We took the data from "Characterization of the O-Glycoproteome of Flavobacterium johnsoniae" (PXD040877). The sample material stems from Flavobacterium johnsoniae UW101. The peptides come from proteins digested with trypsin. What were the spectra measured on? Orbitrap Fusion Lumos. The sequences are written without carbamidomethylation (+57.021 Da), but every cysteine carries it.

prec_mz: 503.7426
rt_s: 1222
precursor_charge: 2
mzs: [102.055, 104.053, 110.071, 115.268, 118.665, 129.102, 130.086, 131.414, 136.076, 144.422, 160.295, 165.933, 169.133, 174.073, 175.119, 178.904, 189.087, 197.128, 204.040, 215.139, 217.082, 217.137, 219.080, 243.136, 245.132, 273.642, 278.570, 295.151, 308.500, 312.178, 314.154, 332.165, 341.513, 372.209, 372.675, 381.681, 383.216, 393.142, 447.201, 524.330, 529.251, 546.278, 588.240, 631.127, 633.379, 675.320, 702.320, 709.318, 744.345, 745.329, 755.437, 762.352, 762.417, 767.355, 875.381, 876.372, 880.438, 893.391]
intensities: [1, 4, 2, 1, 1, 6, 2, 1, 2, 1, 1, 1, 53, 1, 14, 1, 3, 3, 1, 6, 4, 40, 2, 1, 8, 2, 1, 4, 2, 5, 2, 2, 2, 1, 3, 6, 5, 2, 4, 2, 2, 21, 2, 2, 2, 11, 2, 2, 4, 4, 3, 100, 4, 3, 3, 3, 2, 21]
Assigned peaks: 175.119 (y1 +R), 312.178 (y2 +H), 383.216 (y3 +A), 546.278 (y4 +Y), 273.642 (y4^2), 675.320 (y5 +E), 762.352 (y6 +S), 381.681 (y6^2), 893.391 (y7 +M), 447.201 (y7^2), 245.132 (b2 +LM), 332.165 (b3 +S), 295.151 (y2-NH3), 529.251 (y4-NH3), 744.345 (y6-H2O), 745.329 (y6-NH3), 372.675 (y6-H2O^2), 875.381 (y7-H2O), 876.372 (y7-NH3), 314.154 (b3-H2O), 217.137 (a2), 189.087 (internal SE-CO), 217.082 (internal SE), 219.080 (internal MS), 102.055 (Imm-E), 104.053 (Imm-M), 110.071 (Imm-H), 136.076 (Imm-Y)
Ranking:
1. LMSEYAHR - 99%
Modifications: none; Monoisotopic mass: 1005.4702 Da; Mass error: +0.4 ppm; Cleavages seen: 7 of 7; Protein: Serine O-acetyltransferase (Fjoh_2505, A5FGY4); Protein positions: 139-146; Taxon: Flavobacterium johnsoniae; Order not fixed by the main ion series: none